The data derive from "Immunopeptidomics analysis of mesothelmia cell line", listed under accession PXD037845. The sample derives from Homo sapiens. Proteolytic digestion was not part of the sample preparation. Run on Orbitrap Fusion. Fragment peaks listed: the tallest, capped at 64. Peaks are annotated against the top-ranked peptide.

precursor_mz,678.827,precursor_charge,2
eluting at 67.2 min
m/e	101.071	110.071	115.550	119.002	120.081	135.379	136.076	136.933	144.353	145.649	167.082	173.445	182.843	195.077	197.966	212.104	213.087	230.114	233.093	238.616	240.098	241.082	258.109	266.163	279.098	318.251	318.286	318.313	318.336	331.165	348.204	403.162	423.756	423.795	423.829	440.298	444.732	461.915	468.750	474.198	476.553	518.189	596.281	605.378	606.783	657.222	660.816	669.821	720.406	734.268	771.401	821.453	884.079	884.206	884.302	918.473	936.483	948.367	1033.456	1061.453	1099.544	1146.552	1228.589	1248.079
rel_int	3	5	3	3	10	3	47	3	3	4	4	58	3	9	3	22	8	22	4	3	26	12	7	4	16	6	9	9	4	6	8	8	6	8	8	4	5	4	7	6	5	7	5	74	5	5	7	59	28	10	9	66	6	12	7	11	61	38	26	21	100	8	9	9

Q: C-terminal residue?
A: F, that is, phenylalanine.

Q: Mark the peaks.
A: y5 at 605.378 | y6 +D at 720.406 | y7 +T at 821.453 | y8 +D at 936.483 | y9 +Y at 1099.544 | y10 +E at 1228.589 | b2 +QE at 258.109 | b10^2+ at 596.281 | y8-H2O at 918.473 | b2-H2O at 240.098 | b2-NH3 at 241.082 | b3-H2O at 403.162 | b4-H2O at 518.189 | b6-H2O at 734.268 | b8-NH3 at 948.367 | b8-H2O^2+ at 474.198 | b9-NH3 at 1061.453 | a1 at 101.071 | a2 at 230.114 | prec-H2O^2+ at 669.821 | int(YD) at 279.098 | int(GRLI) at 440.298 | F immonium at 120.081 | Y immonium at 136.076

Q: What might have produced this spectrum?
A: QEYDTDGRLIF, 99%